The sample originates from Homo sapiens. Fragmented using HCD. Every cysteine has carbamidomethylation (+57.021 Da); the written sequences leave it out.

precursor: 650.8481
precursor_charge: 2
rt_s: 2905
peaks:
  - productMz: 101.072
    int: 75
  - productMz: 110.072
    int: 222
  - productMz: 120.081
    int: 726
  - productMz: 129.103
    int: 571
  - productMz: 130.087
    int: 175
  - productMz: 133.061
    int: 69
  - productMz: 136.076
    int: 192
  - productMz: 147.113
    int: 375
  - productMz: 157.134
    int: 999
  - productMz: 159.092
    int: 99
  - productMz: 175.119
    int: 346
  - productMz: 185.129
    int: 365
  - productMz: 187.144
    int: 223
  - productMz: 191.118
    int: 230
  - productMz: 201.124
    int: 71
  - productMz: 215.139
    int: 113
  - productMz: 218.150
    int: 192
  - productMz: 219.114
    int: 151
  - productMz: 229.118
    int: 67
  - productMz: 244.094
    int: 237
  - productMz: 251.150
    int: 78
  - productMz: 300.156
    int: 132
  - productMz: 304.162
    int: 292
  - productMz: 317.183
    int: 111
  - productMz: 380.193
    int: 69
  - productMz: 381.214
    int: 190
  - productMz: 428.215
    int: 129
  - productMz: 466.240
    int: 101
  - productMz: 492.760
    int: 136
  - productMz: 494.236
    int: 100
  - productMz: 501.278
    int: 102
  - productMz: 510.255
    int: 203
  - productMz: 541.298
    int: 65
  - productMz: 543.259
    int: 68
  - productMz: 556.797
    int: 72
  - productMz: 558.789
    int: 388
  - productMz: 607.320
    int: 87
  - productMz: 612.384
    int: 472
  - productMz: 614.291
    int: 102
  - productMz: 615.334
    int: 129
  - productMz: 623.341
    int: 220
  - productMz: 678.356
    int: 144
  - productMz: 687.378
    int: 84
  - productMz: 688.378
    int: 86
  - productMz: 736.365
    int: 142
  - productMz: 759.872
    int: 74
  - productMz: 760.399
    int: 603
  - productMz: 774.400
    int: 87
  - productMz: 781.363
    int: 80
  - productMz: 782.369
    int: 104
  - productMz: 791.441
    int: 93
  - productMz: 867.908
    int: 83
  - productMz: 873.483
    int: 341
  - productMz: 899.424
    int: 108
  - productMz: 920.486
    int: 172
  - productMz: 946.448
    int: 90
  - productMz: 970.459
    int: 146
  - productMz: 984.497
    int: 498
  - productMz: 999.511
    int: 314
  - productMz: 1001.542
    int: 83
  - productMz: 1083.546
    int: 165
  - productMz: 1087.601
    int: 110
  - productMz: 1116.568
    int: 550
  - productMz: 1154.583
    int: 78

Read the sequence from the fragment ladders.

The precursor sits at m/z 650.8481 with charge 2+, so the neutral mass is 1299.682 Da.

y series read C-terminus first; origin at water plus a proton (19.018):
y1 147.113: +128.095 = K
y2 218.150: +71.037 = A
y3 381.214: +163.064 = Y
y4 510.255: +129.041 = E
y5 623.341: +113.086 = L/I
y6 760.399: +137.058 = H
y7 873.483: +113.084 = L/I
y8 1001.542: +128.059 = Q
y9 1116.568: +115.026 = D
From: last y ion; to: whole peptide (MH+); difference: 184.12 = a mass that would fit A + L/I

Start at 1.007 (a proton) and follow the b series from the N-terminus:
b2 185.129: +184.122 = a mass that would fit A + L/I
b3 300.156: +115.027 = D
b4 428.215: +128.059 = Q
b5 541.298: +113.083 = L/I
b6 678.356: +137.058 = H
b7 791.441: +113.085 = L/I
b8 920.486: +129.045 = E
b9 1083.546: +163.060 = Y
b10 1154.583: +71.037 = A
Step from the final b ion to the whole peptide (MH+ - H2O): 128.10 = K

Result: <gap 184.122>DQLHLEYAK, incomplete where a mass is shown. L = Leu or Ile.

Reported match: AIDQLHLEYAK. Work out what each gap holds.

184.122 = AI (calculated 184.121)
The whole peptide comes to 1299.682 Da, against 1299.682 measured.

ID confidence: 99%
Peaks accounted for: 147.113 is y1; 218.150 is y2; 381.214 is y3; 510.255 is y4; 623.341 is y5; 760.399 is y6; 873.483 is y7; 1001.542 is y8; 501.278 is y8^2; 1116.568 is y9; 558.789 is y9^2; 615.334 is y10^2; 185.129 is b2; 300.156 is b3; 428.215 is b4; 541.298 is b5; 678.356 is b6; 791.441 is b7; 920.486 is b8; 1083.546 is b9; 1154.583 is b10; 129.103 is y1-H2O; 130.087 is y1-NH3; 201.124 is y2-NH3; 492.760 is y8-NH3^2; 157.134 is a2; 229.118 is int. ID; 244.094 is int. DQ; 251.150 is int. LH; 380.193 is int. HLE; 494.236 is int. DQLH; 543.259 is int. HLEY; 101.072 is Q immonium; 110.072 is H immonium; 136.076 is Y immonium